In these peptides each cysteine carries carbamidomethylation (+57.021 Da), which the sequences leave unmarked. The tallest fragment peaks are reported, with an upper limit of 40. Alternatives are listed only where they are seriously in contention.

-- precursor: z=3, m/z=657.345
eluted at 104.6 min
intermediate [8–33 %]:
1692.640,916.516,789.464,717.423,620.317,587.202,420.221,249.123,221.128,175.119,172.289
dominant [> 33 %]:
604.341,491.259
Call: FTFELSESLQAILASSAR (prob. 90%)
Formula: C88H140N22O29 | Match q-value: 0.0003 | Neutral mass: 1969.013 Da | Residues the ladder does not order: F1-T2, F3-L9, Q10-A11, S15-A17
What each peak is:
175.119	y_1
221.128	a_2
249.123	b_2
420.221	y_4
491.259	y_5
604.341	y_6
620.317	b_5-H2O
717.423	y_7
916.516	y_9

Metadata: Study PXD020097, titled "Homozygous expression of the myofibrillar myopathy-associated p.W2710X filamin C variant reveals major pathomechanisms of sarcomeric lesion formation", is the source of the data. The specimen is from Mus musculus. The study examines homozygous knock-in mice carrying the myofibrillar myopathy-associated filamin C p.W2711X truncation to uncover mechanisms of sarcomeric lesion formation. Type I and type II fibers were laser-microdissected from soleus muscle of homozygous and wild-type mice and compared by label-free spectral-counting proteomics. Recorded for this sample: material: soleus muscle fiber sarcoplasm, laser-microdissected; extract: tryptic digest. The protease here was trypsin. The instrument in this experiment was Q Exactive.